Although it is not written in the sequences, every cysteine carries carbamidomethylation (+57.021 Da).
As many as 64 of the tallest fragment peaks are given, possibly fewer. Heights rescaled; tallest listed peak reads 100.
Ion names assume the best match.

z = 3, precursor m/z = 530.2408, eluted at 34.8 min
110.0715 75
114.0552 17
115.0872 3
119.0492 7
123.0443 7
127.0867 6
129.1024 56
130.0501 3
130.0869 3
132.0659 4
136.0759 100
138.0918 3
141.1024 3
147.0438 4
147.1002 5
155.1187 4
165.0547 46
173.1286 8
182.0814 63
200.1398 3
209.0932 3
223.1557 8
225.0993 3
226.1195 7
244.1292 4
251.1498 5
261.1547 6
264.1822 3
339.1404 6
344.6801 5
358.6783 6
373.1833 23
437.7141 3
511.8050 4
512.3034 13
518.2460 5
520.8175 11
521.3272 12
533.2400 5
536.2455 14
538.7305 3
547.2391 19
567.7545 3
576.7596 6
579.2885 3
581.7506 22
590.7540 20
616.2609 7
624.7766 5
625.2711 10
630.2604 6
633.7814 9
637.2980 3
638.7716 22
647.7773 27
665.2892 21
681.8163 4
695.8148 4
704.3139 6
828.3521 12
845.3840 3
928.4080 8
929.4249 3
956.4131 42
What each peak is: immonium Y = 136.0759, immonium H = 110.0715, y1 = 182.0814, b7 = 956.4131, b10^2 = 647.7773, b3 = 373.1833, b9-H2O^2 = 581.7506, b10-H2O^2 = 638.7716, b5 = 665.2892, b9^2 = 590.7540, b8^2 = 547.2391, b4 = 536.2455, b6 = 828.3521, b11^2 = 704.3139, internal HSN = 339.1404, a5 = 637.2980, internal HS = 225.0993, b8-NH3^2 = 538.7305
Best match: RTDYEYQHSNLY - very high, 99%
Modified residues: none
Calculated monoisotopic mass: 1587.6954 Da
Explained intensity: 58%
Bonds covered: 9 of 11
Protein match: Multivesicular body subunit 12B (MVB12B, Q9H7P6)
Organism: Homo sapiens
Precursor neutral mass: 1587.701 Da
Order taken from the database: R1-D3

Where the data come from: Derived from Homo sapiens. The sample: strain: BT245; material: cells; genotype: H3K27M knockout (mutant H3F3A allele disrupted); health: diffuse midline glioma, H3K27-altered; treatment: untreated; medium: tumour stem medium; extract: HLA class I immunoprecipitation (W6/32). Peptides analyzed as is, no protease digest. The peptide ions were fragmented by HCD; the mass spectrometer was Orbitrap Exploris 480.